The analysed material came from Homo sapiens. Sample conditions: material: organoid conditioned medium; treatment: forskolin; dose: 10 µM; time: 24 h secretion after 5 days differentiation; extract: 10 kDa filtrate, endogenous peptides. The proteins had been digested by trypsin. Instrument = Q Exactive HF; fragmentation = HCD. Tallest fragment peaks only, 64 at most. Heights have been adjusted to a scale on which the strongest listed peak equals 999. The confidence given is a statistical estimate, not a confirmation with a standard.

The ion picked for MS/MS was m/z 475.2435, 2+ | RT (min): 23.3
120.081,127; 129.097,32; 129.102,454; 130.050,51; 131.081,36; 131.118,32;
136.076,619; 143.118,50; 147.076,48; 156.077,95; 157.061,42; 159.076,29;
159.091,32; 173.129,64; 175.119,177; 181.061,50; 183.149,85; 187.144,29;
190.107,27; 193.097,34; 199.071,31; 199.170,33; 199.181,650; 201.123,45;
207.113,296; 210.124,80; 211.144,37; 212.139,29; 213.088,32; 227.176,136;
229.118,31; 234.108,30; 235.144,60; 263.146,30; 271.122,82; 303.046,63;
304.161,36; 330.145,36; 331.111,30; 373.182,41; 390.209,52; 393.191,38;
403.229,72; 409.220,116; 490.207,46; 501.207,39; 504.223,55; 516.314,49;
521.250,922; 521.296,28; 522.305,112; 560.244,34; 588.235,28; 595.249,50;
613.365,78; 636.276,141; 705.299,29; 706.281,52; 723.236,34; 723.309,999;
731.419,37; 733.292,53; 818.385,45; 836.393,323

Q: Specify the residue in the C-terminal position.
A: Glutamine, Q.

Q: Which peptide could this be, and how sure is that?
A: ILSDMRSQ
ID confidence: very strong, 99%
Lower-ranked matches: -

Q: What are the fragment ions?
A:
- y6, 723.309
- y4, 521.250
- a2, 199.181
- y7, 836.393
- y5, 636.276
- b2, 227.176
- internal-LS-28, 173.129
- y4-17, 504.223
- y3, 390.209
- y6-17, 706.281
- y1-17, 130.050
- y1, 147.076
- internal-SDMR, 490.207
- internal-LS, 201.123
- y7-18, 818.385
- y3-17, 373.182
- y2, 234.108
- y6-18, 705.299